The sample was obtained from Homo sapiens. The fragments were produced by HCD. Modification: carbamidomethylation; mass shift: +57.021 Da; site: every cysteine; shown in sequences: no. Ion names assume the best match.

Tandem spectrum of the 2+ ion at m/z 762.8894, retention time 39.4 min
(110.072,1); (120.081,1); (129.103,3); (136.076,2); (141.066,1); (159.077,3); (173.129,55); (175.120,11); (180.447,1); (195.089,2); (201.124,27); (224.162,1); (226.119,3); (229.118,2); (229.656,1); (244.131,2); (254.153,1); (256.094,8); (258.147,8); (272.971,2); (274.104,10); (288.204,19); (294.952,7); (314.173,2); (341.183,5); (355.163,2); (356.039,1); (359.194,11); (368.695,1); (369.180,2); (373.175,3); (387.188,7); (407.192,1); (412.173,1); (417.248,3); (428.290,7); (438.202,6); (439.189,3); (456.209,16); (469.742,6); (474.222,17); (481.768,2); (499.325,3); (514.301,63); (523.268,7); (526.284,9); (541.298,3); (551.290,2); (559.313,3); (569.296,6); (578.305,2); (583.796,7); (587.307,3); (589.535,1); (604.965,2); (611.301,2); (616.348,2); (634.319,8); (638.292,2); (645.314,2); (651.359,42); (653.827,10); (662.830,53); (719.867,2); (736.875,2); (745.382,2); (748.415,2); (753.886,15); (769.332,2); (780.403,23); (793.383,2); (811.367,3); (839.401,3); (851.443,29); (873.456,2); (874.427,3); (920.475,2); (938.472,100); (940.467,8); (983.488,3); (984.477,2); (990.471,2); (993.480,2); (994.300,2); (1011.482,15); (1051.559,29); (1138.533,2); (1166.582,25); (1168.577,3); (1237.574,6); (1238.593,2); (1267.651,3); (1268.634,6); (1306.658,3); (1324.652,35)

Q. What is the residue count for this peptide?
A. 14 amino acid residues.

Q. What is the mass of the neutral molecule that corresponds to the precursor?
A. (m/z − 1.00728) × 2 = 1523.764 Da.

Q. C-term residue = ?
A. Arginine, symbol R.

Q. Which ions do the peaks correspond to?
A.
m/z 175.120: y1
m/z 288.204: y2
m/z 417.248: y3
m/z 514.301: y4
m/z 651.359: y5
m/z 780.403: y6
m/z 851.443: y7
m/z 938.472: y8
m/z 469.742: y8(2+)
m/z 1051.559: y9
m/z 526.284: y9(2+)
m/z 1166.582: y10
m/z 583.796: y10(2+)
m/z 634.319: y11(2+)
m/z 1324.652: y12
m/z 662.830: y12(2+)
m/z 201.124: b2
m/z 258.147: b3
m/z 359.194: b4
m/z 474.222: b5
m/z 587.307: b6
m/z 745.382: b8
m/z 874.427: b9
m/z 1011.482: b10
m/z 1237.574: b12
m/z 1306.658: y12-18
m/z 653.827: y12-18(2+)
m/z 341.183: b4-18
m/z 456.209: b5-18
m/z 569.296: b6-18
m/z 173.129: a2
m/z 559.313: a6
m/z 983.488: a10
m/z 753.886: precursor-18(2+)
m/z 141.066: int(GT-18)
m/z 159.077: int(GT)
m/z 229.118: int(DI)
m/z 256.094: int(GTD-18)
m/z 274.104: int(GTD)
m/z 387.188: int(IGTD)
m/z 110.072: H immonium

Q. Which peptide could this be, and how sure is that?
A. SIGTDISAQ[Deamidated]HPELR [0.99]

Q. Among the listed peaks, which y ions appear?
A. y1, y2, y3, y4, y5, y6, y7, y8, y9, y10, y11 and y12.

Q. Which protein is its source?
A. Secernin-2 (SCRN2, Q96FV2), residues 196 to 209.